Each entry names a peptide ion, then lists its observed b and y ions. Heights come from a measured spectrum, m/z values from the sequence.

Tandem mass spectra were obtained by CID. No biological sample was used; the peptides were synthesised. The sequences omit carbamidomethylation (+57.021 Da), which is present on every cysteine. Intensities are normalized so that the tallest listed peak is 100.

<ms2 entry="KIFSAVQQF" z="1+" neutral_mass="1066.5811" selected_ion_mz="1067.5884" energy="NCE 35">
<mz>389.2547 422.2034 476.2867 521.2719 547.3239 592.3090 646.3923 679.3409 774.4509 826.4094 902.5094 939.4935</mz>
<intensity>3 4 3 2 16 4 77 4 59 12 100 4</intensity>
<label>"b3" "y3" "b4" "y4" "b5" "y5" "b6" "y6" "b7" "y7" "b8" "y8"</label>
</ms2>

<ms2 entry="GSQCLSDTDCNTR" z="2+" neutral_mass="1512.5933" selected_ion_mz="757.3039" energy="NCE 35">
<mz>390.2096 433.1500 541.2325 546.2341 550.2402 621.2479 633.2661 665.2672 685.2772 728.7932 748.2930 766.3148 849.3407 881.3418 964.3677 968.3738 1081.4579 1124.3983 1238.4413 1241.4885 1339.4889</mz>
<intensity>5 3 2 16 13 4 11 27 20 2 100 21 8 36 6 69 22 3 5 18 3</intensity>
<label>"y3" "b4" "y9^2" "b5" "y4" "y10^2" "b6" "y5" "y11^2" "y12^2" "b7" "y6" "b8" "y7" "b9" "y8" "y9" "b10" "b11" "y10" "b12"</label>
</ms2>

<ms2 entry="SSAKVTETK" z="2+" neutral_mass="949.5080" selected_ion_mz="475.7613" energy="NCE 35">
<mz>147.1128 175.0713 246.1084 248.1605 353.2107 374.2034 377.2031 388.7292 402.7085 432.2453 478.2508 574.3195 577.3192 703.3621 705.4141 776.4512 804.4098</mz>
<intensity>8 3 1 100 7 9 4 30 2 19 3 6 56 86 19 14 10</intensity>
<label>"y1" "b2" "b3" "y2" "y6^2" "b4" "y3" "y7^2" "b8^2" "y8^2" "y4" "b6" "y5" "b7" "y6" "y7" "b8"</label>
</ms2>

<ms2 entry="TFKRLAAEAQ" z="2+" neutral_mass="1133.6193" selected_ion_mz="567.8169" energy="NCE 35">
<mz>218.1135 249.1234 323.7054 347.1561 359.2239 377.2183 379.7114 394.7425 418.1932 443.7589 459.2638 489.2303 494.7823 517.2931 533.3195 602.3144 646.4035 717.4406 758.4155 788.4777 886.5105 917.5203 988.5574</mz>
<intensity>26 7 1 5 4 3 2 11 14 27 33 6 100 12 15 6 14 63 24 55 25 76 96</intensity>
<label>"y2" "b2" "b5^2" "y3" "b6^2" "b3" "y7^2" "b7^2" "y4" "y8^2" "b8^2" "y5" "b9^2" "y9^2" "b4" "y6" "b5" "b6" "y7" "b7" "y8" "b8" "b9"</label>
</ms2>